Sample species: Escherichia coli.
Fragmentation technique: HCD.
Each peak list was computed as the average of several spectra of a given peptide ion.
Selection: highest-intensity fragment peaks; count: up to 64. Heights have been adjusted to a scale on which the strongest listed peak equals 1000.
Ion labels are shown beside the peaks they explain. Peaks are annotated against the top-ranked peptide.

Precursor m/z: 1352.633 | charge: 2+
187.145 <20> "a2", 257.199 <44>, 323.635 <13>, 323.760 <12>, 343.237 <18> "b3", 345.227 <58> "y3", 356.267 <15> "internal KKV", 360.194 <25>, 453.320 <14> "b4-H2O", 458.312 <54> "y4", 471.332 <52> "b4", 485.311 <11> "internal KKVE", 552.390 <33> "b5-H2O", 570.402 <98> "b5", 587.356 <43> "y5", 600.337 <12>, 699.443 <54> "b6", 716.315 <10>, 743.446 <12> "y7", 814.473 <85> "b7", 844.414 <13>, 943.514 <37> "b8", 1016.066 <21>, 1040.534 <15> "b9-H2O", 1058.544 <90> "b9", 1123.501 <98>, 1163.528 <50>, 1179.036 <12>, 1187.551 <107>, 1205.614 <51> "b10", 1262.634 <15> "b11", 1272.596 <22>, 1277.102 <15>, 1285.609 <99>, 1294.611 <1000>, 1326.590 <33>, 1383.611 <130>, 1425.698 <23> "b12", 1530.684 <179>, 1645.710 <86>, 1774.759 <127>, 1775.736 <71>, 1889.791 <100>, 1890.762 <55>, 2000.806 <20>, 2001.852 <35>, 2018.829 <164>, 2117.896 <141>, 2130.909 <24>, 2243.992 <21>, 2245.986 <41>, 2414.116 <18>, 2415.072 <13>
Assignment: TLKKVEDEDFGYC(cam)ESC(cam)GVEIGIR (prob. 0.99)
Molecular formula: C115H182N30O41S2; Theoretical neutral mass: 2703.2520 Da; Backbone bonds with an ion: 14 of 22; Residues whose order the peaks leave open: T1-K3, C13-C16, G17-V18, G21-R23